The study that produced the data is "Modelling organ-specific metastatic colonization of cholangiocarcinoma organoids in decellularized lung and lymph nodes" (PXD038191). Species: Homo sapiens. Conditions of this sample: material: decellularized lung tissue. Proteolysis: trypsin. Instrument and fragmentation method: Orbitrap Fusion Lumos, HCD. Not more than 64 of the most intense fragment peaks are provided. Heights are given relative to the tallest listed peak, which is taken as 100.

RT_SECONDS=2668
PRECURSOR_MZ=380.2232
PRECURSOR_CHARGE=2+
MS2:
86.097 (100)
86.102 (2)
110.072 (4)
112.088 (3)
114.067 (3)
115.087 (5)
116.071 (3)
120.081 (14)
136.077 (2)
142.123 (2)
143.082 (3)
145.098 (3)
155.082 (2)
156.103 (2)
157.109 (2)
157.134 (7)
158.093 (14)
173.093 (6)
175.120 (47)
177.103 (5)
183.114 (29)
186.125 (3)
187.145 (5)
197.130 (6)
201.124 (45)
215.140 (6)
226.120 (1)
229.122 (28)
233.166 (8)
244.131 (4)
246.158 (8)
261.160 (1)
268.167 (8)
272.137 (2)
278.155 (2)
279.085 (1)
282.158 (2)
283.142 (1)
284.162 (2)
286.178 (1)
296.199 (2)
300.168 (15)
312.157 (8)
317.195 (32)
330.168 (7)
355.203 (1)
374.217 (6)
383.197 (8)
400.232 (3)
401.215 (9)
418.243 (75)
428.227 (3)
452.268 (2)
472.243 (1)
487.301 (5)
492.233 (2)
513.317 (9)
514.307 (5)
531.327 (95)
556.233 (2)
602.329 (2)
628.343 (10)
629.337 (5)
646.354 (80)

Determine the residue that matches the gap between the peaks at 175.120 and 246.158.
Difference 71.038, in line with alanine (A) (residue mass 71.037).

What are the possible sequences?
  LN(+0.98)LTAAR | 99%

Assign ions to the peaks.
86.097 -> imm(L/I), 112.088 -> imm(R-NH3), 115.087 -> int AA-CO, 143.082 -> int AA, 145.098 -> int TA-CO, 155.082 -> int TA-H2O, 157.109 -> y1-H2O+, 158.093 -> y1-NH3+, 173.093 -> int TA, 175.120 -> y1+, 187.145 -> int LT-CO, 197.130 -> int LT-H2O, 201.124 -> a2+, 215.140 -> int LT, 226.120 -> int TAA-H2O, 229.122 -> b2+, 244.131 -> int TAA, 246.158 -> y2+, 268.167 -> int LTA-H2O, 286.178 -> int LTA, 300.168 -> y3-NH3+, 312.157 -> int N(+0.98)LT-H2O, 317.195 -> y3+, 330.168 -> int N(+0.98)LT, 400.232 -> y4-H2O+, 401.215 -> y4-NH3+, 418.243 -> y4+, 513.317 -> y5-H2O+, 514.307 -> y5-NH3+, 531.327 -> y5+, 628.343 -> y6-H2O+, 646.354 -> y6+

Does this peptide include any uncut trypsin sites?
Zero missed sites.